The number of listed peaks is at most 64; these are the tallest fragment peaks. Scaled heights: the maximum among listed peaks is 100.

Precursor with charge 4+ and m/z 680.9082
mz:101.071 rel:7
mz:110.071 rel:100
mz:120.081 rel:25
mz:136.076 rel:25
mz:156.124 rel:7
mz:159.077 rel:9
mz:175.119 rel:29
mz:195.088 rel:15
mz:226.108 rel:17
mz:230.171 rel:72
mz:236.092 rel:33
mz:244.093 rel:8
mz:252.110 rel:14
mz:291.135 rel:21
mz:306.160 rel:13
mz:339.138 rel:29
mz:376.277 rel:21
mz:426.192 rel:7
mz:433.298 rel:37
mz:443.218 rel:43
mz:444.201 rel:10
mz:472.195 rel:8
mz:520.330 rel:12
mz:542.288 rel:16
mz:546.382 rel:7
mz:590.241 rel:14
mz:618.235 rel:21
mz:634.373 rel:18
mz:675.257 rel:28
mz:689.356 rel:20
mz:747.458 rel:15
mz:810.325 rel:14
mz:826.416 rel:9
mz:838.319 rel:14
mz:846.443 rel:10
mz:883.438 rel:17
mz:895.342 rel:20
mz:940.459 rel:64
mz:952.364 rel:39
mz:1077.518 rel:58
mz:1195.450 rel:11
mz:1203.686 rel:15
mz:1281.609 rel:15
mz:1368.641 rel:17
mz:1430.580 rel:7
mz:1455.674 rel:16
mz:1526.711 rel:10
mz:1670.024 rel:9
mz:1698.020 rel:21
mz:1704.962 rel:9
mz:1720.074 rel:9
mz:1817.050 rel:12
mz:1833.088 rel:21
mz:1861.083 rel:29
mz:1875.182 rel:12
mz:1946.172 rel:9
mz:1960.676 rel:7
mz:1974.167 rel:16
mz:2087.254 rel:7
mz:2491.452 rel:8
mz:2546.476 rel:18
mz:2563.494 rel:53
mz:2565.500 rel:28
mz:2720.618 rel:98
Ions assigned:
  376.277 y1
  520.330 y3
  634.373 y4
  747.458 y5
  1875.182 y10
  846.443 b6
  1698.020 b9
  1861.083 b10
  1974.167 b11
  2087.254 b12
  1670.024 a9
  1833.088 a10
  1946.172 a11
  2720.618 precursor
  110.071 immonium H
  136.076 immonium Y
  230.171 cleaved tag
Ranking:
#1 (tmt)-ATLSEDK(tmt)K(tmt)HYILNGSK(tmt), confident, 98%
PTMs: a TMT 6/10/11-plex tag on the N-terminus, a TMT 6/10/11-plex tag on K7, a TMT 6/10/11-plex tag on K8 and a TMT 6/10/11-plex tag on K16; Formula: C111[13C]16H210N26[15N]4O34; Theoretical neutral mass: 2719.6044 Da; Share of listed intensity explained: 35%; Bonds covered: 7 of 15; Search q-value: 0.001; Measured neutral mass: 2719.604 Da; Order taken from the database: A1-D6, K7-H9, G14-S15

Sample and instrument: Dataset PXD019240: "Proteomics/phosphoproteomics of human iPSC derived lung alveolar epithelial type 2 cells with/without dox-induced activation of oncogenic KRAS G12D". Material from Homo sapiens was analysed. Recorded for this sample: strain: iPSC line with NKX2-1 GFP and SFTPC tdTomato reporters; material: iPSC-derived alveolar epithelial type 2 cells; genotype: doxycycline-inducible KRAS G12D in AAVS1; extract: whole proteome; tmt mix: doxycycline vs vehicle. Digestion was done with trypsin. The spectra were recorded on Q Exactive HF-X. Where isotope peaks gave a fragment's charge, it was converted to its singly charged m/z.